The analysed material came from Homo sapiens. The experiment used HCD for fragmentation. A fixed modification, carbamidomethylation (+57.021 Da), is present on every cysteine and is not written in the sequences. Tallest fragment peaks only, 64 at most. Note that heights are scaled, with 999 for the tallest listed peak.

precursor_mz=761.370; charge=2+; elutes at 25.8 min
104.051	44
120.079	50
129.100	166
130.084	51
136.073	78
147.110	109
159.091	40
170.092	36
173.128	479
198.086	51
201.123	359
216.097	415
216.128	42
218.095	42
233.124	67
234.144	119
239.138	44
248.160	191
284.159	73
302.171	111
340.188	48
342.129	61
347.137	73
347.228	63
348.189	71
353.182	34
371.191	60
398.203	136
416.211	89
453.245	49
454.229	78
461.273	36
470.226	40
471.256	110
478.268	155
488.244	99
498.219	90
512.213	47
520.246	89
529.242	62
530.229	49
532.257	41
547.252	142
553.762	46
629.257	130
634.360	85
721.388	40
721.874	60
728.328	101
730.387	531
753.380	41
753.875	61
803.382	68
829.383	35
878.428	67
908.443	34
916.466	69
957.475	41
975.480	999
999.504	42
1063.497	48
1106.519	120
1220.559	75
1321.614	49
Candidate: SLTNMPDEGVMVTK 99%
Chemical formula: C63H108N16O23S2
Source protein: Interleukin-1 receptor antagonist protein (IL1RN, P18510)
Organism: Homo sapiens
Stretches of unproven order: S1-L2, D7-E8, G9-V10
Peak assignments: 147.110 y_1; 248.160 y_2; 347.228 y_3; 478.268 y_4; 634.360 y_6; 878.428 y_8; 975.480 y_9; 488.244 y_9++; 1106.519 y_10; 553.762 y_10++; 1220.559 y_11; 1321.614 y_12; 201.123 b_2; 302.171 b_3; 416.211 b_4; 547.252 b_5; 130.084 y_1-NH3; 957.475 y_9-H2O; 284.159 b_3-H2O; 398.203 b_4-H2O; 529.242 b_5-H2O; 530.229 b_5-NH3; 173.128 a_2; 198.086 TN-H2O internal; 216.097 TN internal; 342.129 PDE internal; 347.137 TNM internal; 498.219 PDEGV internal; 629.257 PDEGVM internal; 104.051 immonium M